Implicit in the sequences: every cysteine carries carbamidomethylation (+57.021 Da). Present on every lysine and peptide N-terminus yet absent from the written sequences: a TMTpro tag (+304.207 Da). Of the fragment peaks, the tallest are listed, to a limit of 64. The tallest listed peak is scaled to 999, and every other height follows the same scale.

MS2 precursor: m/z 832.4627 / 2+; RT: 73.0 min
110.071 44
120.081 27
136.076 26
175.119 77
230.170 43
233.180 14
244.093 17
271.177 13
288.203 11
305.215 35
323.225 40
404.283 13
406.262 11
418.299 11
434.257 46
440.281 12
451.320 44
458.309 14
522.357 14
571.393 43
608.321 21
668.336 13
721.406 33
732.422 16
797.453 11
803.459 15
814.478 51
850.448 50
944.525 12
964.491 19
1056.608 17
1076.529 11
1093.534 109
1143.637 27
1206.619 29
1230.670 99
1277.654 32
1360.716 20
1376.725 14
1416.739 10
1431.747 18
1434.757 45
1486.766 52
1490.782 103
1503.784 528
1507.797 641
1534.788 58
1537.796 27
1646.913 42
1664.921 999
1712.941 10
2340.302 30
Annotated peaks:
175.12: y1
271.18: y2-NH3
288.20: y2
305.22: whole tag
406.26: a1
434.26: b1
458.31: y4
571.39: y5
608.32: b3
721.41: b4
797.45: y7-NH3
814.48: y7
850.45: b5
964.49: b6
1056.61: y9
1093.53: b7
1143.64: y10
1206.62: b8
1230.67: y11
1277.65: b9
1376.73: b10
Candidate: ESSIENEIAVLR
Confidence: firm, 99%
PTMs: only the fixed ones
Formula: C65[13C]7H123N17[15N]2O25
Precursor mass error: -0.3 ppm
Measured neutral mass: 1662.911 Da

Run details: The material is from Rattus norvegicus. Experimental condition: material: hippocampus; time: young adult (8 weeks old at start); tmt mix: ethanol gavage and water gavage rats; fraction: 15. Digestion protease: trypsin. What were the spectra measured on? Q Exactive HF.